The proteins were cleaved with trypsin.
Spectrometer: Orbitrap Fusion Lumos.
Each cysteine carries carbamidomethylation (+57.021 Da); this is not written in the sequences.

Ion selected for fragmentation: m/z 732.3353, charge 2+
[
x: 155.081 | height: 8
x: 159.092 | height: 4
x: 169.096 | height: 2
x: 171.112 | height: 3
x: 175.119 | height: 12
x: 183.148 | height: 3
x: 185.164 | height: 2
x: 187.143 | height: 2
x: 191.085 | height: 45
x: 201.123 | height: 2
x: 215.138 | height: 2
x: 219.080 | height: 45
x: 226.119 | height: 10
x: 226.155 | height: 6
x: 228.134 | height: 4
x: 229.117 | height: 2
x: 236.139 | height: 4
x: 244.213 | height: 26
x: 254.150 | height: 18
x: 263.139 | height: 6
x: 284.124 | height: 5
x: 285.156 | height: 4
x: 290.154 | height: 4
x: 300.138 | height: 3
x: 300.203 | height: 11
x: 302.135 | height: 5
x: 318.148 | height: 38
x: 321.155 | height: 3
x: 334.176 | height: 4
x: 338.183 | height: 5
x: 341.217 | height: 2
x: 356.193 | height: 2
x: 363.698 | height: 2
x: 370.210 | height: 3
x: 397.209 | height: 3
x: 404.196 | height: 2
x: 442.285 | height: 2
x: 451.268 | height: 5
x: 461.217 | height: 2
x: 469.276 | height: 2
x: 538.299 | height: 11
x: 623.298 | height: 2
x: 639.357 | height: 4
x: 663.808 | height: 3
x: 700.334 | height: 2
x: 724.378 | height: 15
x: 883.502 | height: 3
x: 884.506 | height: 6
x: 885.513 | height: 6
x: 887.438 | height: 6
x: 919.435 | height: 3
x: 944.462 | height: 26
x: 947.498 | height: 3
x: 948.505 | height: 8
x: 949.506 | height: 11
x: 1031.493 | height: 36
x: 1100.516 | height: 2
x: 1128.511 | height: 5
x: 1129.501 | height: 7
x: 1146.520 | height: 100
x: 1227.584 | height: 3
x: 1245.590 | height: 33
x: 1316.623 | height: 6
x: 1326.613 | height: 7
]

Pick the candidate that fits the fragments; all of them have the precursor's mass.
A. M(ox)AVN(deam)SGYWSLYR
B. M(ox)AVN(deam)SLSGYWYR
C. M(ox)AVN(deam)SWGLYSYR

M(ox)AVN(deam)SGYWSLYR, labeled A.

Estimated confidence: 0.99
What each peak is:
- 155.081: b2-CH4SO
- 159.092: imm. W
- 171.112: internal AV
- 175.119: y1
- 191.085: a2
- 201.123: internal SL
- 219.080: b2
- 254.150: b3-CH4SO
- 284.124: internal VN(deam)S-H2O
- 290.154: a3
- 300.138: b3-H2O
- 302.135: internal VN(deam)S
- 318.148: b3
- 321.155: y2-NH3
- 338.183: y2
- 451.268: y3
- 538.299: y4
- 623.298: y10++
- 700.334: precursor-CH4SO++
- 724.378: y5
- 887.438: y6
- 944.462: y7
- 1031.493: y8
- 1128.511: y9-H2O
- 1129.501: y9-NH3
- 1146.520: y9
- 1227.584: y10-H2O
- 1245.590: y10
- 1316.623: y11